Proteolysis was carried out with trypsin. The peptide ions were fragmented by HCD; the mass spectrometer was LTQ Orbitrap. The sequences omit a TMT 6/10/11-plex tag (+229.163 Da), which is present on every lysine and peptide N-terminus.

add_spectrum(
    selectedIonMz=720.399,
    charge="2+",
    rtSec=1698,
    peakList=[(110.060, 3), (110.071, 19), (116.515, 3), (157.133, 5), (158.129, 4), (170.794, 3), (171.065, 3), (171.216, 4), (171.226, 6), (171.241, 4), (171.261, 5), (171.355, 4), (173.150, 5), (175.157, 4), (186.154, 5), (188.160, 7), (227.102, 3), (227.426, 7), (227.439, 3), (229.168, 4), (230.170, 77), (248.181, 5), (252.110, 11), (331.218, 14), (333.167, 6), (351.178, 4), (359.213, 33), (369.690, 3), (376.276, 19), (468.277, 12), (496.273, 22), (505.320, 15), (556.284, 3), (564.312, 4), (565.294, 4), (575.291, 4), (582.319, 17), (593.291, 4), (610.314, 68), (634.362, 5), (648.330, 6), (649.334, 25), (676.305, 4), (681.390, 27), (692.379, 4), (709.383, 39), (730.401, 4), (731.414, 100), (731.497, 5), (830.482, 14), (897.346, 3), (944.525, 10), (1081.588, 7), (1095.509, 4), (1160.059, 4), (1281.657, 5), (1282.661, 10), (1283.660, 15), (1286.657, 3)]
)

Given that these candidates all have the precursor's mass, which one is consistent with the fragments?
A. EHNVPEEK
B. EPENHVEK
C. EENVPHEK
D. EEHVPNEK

Option A.

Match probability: 0.99
Identified fragments:
376.276,y1
505.320,y2
634.362,y3
731.414,y4
830.482,y5
944.525,y6
1081.588,y7
359.213,b1
496.273,b2
610.314,b3
709.383,b4
593.291,b3-NH3
331.218,a1
468.277,a2
582.319,a3
681.390,a4
227.102,internal PE
252.110,internal HN
351.178,internal HNV
110.071,immonium H
230.170,tag ion